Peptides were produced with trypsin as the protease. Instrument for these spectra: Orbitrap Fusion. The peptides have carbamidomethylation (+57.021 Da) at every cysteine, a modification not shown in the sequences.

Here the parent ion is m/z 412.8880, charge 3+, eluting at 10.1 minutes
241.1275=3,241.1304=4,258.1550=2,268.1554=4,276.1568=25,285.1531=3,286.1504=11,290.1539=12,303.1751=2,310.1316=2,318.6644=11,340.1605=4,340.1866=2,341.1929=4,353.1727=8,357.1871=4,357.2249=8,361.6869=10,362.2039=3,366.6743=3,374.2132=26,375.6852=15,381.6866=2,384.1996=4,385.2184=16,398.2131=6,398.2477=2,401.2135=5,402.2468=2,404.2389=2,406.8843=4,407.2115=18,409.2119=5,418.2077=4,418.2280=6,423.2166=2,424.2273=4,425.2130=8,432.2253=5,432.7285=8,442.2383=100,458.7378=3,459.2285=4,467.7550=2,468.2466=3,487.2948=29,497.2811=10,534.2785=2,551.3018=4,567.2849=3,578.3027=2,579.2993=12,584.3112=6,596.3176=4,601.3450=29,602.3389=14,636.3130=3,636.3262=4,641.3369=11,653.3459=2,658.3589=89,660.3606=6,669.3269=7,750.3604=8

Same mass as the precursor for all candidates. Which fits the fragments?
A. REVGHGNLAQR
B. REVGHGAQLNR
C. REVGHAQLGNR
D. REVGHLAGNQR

A.

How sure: 0.99
Fragment assignments: 258.1550 is a2, 285.1531 is int(GNL), 286.1504 is b2, 290.1539 is b5++, 303.1751 is y2, 318.6644 is b6++, 357.1871 is y3-NH3, 357.2249 is a3, 366.6743 is b7-H2O++, 374.2132 is y3, 375.6852 is b7++, 385.2184 is b3, 398.2131 is y7++, 406.8843 is p-H2O+++, 407.2115 is p-NH3+++, 418.2077 is y8-NH3++, 423.2166 is b8-H2O++, 424.2273 is b4-H2O, 425.2130 is b4-NH3, 432.2253 is b8++, 442.2383 is b4, 458.7378 is b9-H2O++, 459.2285 is b9-NH3++, 467.7550 is b9++, 487.2948 is y4, 551.3018 is a5, 579.2993 is b5, 584.3112 is y5-NH3, 601.3450 is y5, 636.3262 is b6, 641.3369 is y6-NH3, 658.3589 is y6, 750.3604 is b7